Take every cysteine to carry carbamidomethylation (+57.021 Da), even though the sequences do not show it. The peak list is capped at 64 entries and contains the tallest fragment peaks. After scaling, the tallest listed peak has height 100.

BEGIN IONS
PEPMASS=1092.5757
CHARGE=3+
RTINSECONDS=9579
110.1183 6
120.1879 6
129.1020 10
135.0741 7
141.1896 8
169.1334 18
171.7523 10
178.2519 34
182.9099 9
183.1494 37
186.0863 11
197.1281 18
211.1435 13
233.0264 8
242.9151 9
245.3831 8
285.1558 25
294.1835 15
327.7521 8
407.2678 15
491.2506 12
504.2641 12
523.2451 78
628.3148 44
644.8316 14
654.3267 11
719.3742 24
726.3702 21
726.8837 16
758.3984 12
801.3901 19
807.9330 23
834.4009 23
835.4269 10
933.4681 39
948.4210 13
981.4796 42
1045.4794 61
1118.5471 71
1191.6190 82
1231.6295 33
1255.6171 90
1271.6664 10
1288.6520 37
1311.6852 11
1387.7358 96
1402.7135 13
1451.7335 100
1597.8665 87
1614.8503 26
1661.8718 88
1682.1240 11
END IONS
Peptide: KFTNEVDVGQIGINVPIPVPLPM(ox)FSFTGSR
P(correct): 0.90
Chemical formula: C150H235N37O43S
Mass error: -0.2 ppm
Intensity explained: 86%
Bonds covered: 14 of 29
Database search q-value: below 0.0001
Protein's organism: Caenorhabditis elegans
Residues the ladder does not order: K1-V6, G9-Q10, I13-N14, P16-I17, P18-V19, P20-L21, S25-R30
Peak labels: 654.3267: y6, 801.3901: y7 +F, 948.4210: y8 +M(ox), 1045.4794: y9 +P, 523.2451: y9++, 1255.6171: y11 +PL, 628.3148: y11++, 1451.7335: y13 +PV, 726.3702: y13++, 1661.8718: y15 +PI, 719.3742: b6, 834.4009: b7 +D, 933.4681: b8 +V, 1118.5471: b10 +GQ, 1231.6295: b11 +I, 1288.6520: b12 +G, 644.8316: b12++, 758.3984: b14++ +IN, 1614.8503: b15 +V, 807.9330: b15++, 981.4796: y9-CH4SO, 1191.6190: y11-CH4SO, 1387.7358: y13-CH4SO, 1597.8665: y15-CH4SO, 169.1334: VP-CO internal, 183.1494: PI-CO internal, 186.0863: GQ internal, 197.1281: VP internal, 211.1435: PI internal, 285.1558: VGQ internal, 294.1835: PVP internal, 407.2678: VPIP internal

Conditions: Species: Caenorhabditis elegans. Recorded for this sample: material: whole body; genotype: wild type; treatment: Escherichia coli OP50 (control); time: 12 h post L4 (young adult); medium: peptone-free medium plates. The digestion used trypsin. The instrument in this experiment was Orbitrap Fusion Lumos; ions were fragmented by HCD.